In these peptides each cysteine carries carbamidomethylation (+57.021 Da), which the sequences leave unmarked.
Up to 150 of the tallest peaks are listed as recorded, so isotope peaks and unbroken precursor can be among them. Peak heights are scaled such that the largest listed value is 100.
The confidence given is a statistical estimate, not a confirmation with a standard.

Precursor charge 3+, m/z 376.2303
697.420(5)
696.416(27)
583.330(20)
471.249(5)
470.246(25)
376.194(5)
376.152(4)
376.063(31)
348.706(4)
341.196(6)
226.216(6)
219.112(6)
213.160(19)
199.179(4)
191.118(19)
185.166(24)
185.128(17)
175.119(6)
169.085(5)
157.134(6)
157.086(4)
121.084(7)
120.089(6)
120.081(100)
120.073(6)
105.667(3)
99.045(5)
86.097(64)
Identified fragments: y1 = 175.119, y4 = 470.246, y5 = 583.330, y6 = 696.416, b2 = 219.112, a2 = 191.118, internal-AL-CO = 157.134, internal-AL = 185.128, internal-LV-CO = 185.166, internal-LV = 213.160, L/I immonium = 86.097, F immonium = 120.081, F immonium+i = 121.084, y4+i = 471.249, y6+i = 697.420
Sequence: FALVLLSAHR
Est. probability: 99%
Modified residues: none
Mass error: +2.8 ppm
Share of listed intensity explained: 80%
Bonds covered: 5 of 9
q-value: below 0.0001
Precursor neutral mass: 1125.669 Da
Order taken from the database: F1-A2, L3-V4, S7-H9

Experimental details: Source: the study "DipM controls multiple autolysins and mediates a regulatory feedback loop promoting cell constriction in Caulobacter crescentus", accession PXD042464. organism=Caulobacter vibrioides. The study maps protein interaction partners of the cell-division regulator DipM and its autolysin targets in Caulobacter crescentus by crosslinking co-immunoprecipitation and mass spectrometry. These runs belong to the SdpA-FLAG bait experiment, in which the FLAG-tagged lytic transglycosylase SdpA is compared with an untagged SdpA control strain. Sample conditions: strain: NA1000 derivative; material: cells; extract: anti-FLAG co-immunoprecipitation after formaldehyde crosslinking. The protein sample was treated with trypsin for digestion. The instrument was Q Exactive Plus, and the fragmentation method was HCD.